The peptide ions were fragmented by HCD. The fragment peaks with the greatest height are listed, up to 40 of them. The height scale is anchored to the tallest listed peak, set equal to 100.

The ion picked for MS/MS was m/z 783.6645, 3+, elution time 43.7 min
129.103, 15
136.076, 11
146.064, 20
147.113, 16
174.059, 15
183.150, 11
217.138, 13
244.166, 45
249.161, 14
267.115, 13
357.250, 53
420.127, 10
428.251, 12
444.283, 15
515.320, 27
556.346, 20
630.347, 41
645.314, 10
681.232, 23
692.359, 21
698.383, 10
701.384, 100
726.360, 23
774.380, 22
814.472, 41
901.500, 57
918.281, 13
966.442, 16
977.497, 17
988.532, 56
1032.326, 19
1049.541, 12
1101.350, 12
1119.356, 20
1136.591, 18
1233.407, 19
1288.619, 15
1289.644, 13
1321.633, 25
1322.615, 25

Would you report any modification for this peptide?
Yes. To report: acetylation on the N-terminus.

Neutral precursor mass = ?
Taking the proton mass 1.00728 off the m/z and then multiplying by 3 gives 2347.972 Da.

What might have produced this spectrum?
#1 [+42.0106]-MMDMHDDNSNQSSIADASPIK | very high, 99%

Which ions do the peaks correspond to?
129.10 [y1-H2O] | 146.06 [a1] | 147.11 [y1] | 174.06 [b1] | 249.16 [y5-H2O++] | 357.25 [y3] | 420.13 [b3] | 444.28 [y4] | 515.32 [y5] | 630.35 [y6] | 681.23 [b11++] | 701.38 [y7] | 814.47 [y8] | 901.50 [y9] | 918.28 [b7] | 988.53 [y10] | 1032.33 [b8] | 1101.35 [b9-H2O] | 1119.36 [b9] | 1233.41 [b10]

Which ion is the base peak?
Ion y7 is the peak at m/z 701.384: the last 7 residues (ADASPIK), charge 1+.

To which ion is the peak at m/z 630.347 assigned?
m/z 630.347 is identified as y6, representing the last 6 residues (DASPIK), charge 1+.

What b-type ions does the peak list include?
b1, b3, b7, b8, b9, b10 and b11.

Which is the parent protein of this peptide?
B-cell CLL/lymphoma 7 protein family member A (BCL7A, Q4VC05), residues 86 to 106.